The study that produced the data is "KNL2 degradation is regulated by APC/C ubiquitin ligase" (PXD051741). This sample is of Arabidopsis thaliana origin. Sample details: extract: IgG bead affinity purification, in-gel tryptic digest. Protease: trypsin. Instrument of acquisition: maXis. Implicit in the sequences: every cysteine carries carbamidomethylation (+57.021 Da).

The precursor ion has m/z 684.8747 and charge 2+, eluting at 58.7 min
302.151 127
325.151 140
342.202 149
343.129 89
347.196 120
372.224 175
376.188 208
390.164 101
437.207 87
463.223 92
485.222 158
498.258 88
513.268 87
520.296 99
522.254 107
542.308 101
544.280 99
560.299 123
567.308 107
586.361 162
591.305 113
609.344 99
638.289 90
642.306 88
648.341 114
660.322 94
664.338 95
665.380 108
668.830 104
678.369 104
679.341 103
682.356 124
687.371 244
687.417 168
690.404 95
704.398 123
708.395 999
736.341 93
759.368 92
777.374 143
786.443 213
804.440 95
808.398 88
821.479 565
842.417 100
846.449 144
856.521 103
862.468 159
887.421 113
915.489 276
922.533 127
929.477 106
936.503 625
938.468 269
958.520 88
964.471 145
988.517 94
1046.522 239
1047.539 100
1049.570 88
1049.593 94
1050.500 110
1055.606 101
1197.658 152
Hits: {"ATFLDLPLWHR": "99%"}
Modified residues: none
Precursor error: -0.1 ppm
Explained intensity: 29%
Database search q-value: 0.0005
Order taken from the database: A1-F3, P7-L8, W9-R11
Fragment ions:
498.26 → y3
708.40 → y5
821.48 → y6
936.50 → y7
1049.59 → y8
302.15 → b3-H2O
342.20 → internal LDL
376.19 → internal FLD